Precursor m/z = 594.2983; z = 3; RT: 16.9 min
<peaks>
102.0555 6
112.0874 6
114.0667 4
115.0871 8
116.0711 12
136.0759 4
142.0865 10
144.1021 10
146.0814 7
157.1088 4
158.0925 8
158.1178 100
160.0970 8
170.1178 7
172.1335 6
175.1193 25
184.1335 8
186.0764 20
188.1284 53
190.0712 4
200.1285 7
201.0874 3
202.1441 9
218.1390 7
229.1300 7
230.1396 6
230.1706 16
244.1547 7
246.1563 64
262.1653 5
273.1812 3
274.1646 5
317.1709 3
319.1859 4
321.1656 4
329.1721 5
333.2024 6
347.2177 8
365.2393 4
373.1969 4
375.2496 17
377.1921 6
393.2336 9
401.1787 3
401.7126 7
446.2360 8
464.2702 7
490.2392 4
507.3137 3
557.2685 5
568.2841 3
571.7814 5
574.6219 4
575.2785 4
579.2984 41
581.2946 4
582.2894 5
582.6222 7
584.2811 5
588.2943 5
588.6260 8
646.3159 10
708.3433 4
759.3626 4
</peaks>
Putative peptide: [+229.1629]-YADERDRAEAEAR 99%
Modified residues: a TMT 6/10/11-plex tag on the N-terminus; Calculated mass: 1779.8703 Da; Precursor error: +1.6 ppm; Bonds covered: 10 of 12; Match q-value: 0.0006; Protein: Myosin-11 (Myh11, O08638); Protein positions: 1467-1479; Protein's organism: Mus musculus; Neutral mass: 1779.873 Da; Residues whose order the peaks leave open: R5-D6, A10-E11
Labelled peaks:
175.1193: y1+
246.1563: y2+
446.2360: y4+
575.2785: y5+
646.3159: y6+
401.7126: y7++
393.2336: b1+
464.2702: b2+
579.2984: b3+
708.3433: b4+
490.2392: b6++
568.2841: b7++
157.1088: y1-H2O+
158.0925: y1-NH3+
229.1300: y2-NH3+
557.2685: y5-H2O+
759.3626: b11-H2O++
365.2393: a1+
588.2943: p-H2O+++
588.6260: p-NH3+++
401.1787: int DER
102.0555: immonium E
112.0874: immonium R-NH3
136.0759: immonium Y
230.1706: whole tag

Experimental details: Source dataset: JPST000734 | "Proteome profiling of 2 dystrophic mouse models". Sample: Mus musculus. Protease used: trypsin. The measurements used Q Exactive as the mass spectrometer and HCD for fragmentation.